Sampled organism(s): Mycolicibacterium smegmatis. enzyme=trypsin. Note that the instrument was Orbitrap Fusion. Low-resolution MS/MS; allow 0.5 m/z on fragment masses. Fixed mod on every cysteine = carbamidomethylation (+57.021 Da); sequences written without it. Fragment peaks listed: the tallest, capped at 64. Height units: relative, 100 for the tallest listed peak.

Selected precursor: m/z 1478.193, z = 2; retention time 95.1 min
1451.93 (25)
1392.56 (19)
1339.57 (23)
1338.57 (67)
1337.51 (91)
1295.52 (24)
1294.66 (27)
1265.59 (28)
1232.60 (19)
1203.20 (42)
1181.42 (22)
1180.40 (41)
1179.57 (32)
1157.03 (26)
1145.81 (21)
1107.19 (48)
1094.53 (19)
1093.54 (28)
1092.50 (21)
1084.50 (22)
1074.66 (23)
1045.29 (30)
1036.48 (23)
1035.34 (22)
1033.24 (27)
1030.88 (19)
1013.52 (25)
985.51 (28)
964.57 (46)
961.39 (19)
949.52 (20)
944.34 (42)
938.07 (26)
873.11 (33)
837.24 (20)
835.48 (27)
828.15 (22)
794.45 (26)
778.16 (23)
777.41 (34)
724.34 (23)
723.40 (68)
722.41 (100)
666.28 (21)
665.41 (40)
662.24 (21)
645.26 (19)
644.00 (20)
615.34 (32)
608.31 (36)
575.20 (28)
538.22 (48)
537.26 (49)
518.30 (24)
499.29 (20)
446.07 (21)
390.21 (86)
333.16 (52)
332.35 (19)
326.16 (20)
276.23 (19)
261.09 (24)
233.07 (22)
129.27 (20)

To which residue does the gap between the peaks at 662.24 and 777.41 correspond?
A difference of 115.17 is observed; it matches aspartate (D), residue mass 115.03.

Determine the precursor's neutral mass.
Applying (m/z − 1.00728) × 2 yields 2954.371 Da.

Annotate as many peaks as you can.
276.23 y2 | 333.16 y3 | 390.21 y4 | 537.26 y5 | 608.31 y6 | 665.41 y7 | 722.41 y8 | 835.48 y9 | 964.57 y10 | 1035.34 y11 | 1092.50 y12 | 1179.57 y13 | 1337.51 y15 | 261.09 b2 | 332.35 b3 | 518.30 b5 | 575.20 b6 | 662.24 b7 | 777.41 b8 | 1107.19 b11 | 233.07 a2 | 666.28 y7 isotope | 1338.57 y15 isotope

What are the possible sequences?
FLAADGSDCGIANVNIGTSGAEIGGAFGGEK (confident)

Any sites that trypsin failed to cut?
No missed sites.

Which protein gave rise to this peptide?
aldehyde dehydrogenase (NAD(+)) (pcd, I7G4T8), residues 458 to 488.

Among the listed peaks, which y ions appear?
y2, y3, y4, y5, y6, y7, y8, y9, y10, y11, y12, y13 and y15.